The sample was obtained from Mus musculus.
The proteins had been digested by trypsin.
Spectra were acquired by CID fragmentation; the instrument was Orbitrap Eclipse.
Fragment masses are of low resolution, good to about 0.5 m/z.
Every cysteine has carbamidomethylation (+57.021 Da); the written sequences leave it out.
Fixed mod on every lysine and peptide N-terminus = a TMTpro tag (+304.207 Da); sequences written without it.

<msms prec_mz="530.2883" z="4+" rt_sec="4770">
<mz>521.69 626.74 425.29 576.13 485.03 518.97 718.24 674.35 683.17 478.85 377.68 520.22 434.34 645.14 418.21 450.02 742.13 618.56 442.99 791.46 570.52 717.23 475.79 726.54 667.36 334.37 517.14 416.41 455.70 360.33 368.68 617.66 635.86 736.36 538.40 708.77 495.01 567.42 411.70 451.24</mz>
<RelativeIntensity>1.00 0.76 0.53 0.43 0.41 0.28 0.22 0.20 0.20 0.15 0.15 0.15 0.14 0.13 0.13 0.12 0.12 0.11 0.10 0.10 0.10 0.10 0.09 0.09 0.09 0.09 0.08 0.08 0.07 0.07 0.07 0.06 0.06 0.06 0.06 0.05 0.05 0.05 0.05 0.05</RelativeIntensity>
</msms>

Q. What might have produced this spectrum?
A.
- SQFSLTNGMYPHK: almost certain, 99%

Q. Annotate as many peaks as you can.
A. 418.21 -> y8+++, 434.34 -> y1-NH3 or b5++, 455.70 -> y9+++, 475.79 -> b6-H2O++, 485.03 -> b6++, 518.97 -> y6++, 520.22 -> b2, 576.13 -> y7++, 626.74 -> y8++ or b9-H2O++, 635.86 -> b9++, 667.36 -> b3, 683.17 -> y9++, 717.23 -> b10++ or y10-H2O++, 726.54 -> y10++, 736.36 -> b4-H2O

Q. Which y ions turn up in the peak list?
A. y6, y7, y8, y9 and y10.

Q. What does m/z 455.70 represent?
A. The peak at m/z 455.70 is assigned to y9+++, which represents the last 9 residues (LTNGMYPHK), charge 3+.